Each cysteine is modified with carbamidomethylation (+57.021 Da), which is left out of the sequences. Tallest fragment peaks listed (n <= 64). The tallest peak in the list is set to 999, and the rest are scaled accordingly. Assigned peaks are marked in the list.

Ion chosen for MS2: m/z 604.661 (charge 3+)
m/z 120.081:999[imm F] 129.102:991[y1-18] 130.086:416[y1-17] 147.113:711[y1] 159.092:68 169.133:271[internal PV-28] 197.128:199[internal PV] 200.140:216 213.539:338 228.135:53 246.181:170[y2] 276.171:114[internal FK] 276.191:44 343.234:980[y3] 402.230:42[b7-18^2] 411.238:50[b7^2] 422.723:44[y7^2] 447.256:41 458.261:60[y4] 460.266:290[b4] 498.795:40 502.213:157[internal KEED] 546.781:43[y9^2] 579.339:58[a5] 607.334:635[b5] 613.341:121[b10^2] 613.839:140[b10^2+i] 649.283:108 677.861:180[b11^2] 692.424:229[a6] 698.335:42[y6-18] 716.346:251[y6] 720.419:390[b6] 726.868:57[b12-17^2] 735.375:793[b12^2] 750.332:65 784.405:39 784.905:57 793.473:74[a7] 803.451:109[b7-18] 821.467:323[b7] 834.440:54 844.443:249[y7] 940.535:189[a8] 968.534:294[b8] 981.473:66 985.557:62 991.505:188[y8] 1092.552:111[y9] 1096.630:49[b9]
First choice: RGFVFITFKEEDPVK - 99%
Calculated monoisotopic mass: 1810.9618 Da
Protein match: Heterogeneous nuclear ribonucleoprotein A/B (Hnrnpab, Q99020)
Residues: 200-214
Protein's organism: Mus musculus
Neutral mass: 1810.961 Da
Order not fixed by the main ion series: R1-V4

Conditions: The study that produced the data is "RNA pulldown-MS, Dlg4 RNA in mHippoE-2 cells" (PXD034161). Organism: Mus musculus. The study seeks RNA-binding proteins that prefer m6A-modified RNA, using a biotinylated RNA bait from a known m6A site in the Dlg4 (PSD-95) mRNA 3'-UTR. Lysates of a mouse hippocampal cell line were pulled down with m6A-RNA, unmodified A-RNA or no RNA, and the eluates were compared by proteomics. Peptides were produced with trypsin as the protease. The instrument was Q Exactive HF.